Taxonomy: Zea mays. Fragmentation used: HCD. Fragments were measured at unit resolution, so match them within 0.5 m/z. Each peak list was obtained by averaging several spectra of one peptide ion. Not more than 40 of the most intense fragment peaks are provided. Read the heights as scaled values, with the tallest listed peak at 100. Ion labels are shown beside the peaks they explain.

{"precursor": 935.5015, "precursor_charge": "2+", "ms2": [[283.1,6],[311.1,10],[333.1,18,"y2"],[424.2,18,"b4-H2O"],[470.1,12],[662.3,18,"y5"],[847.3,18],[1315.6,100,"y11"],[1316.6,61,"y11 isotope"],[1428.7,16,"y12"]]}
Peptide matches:
1) ISIQLPQDEALLTDWK [probable, 90%]
Modifications: none
Formula: C85H136N20O27
Explained intensity: 83%